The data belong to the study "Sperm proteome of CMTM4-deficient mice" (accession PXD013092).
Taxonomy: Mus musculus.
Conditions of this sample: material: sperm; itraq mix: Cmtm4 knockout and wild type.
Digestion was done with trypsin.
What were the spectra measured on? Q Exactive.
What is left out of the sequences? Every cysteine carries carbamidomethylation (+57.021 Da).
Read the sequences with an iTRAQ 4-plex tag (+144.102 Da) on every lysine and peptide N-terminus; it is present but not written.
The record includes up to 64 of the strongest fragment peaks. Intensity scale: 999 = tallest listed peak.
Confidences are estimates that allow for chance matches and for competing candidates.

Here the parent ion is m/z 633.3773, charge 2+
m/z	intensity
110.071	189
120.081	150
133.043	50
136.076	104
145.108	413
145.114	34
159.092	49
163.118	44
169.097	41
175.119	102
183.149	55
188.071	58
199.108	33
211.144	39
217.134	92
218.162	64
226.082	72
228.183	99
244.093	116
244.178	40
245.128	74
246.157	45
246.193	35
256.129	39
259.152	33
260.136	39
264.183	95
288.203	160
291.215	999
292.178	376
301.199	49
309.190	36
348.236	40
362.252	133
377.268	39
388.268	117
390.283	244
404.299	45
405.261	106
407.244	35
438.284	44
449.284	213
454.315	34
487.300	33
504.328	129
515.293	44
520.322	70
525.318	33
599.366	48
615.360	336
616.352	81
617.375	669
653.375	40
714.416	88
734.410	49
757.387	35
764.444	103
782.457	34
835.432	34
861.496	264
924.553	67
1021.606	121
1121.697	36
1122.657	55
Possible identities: {"FIPFPASAK": 0.99}
Mods: only the fixed ones | Calculated monoisotopic mass: 1264.7423 Da | Cleavages seen: 8 of 8 | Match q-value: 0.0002 | Protein match: Tapasin (Tapbp, Q9R233) | Observed mass: 1264.740 Da | Residues whose order the peaks leave open: none
Fragment matches: 291.215 y1+, 617.375 y5+, 145.108 intact tag, 292.178 b1+, 861.496 y7+, 449.284 y3+, 120.081 immonium F, 362.252 y2+, 405.261 b2+, 764.444 y6+, 264.183 a1+, 217.134 internal PF-CO, 245.128 internal PF, 520.322 y4+, 183.149 internal IP-CO, 599.366 y5-H2O+, 169.097 internal PA, 377.268 a2+, 256.129 internal PAS, 211.144 internal IP, 309.190 y5++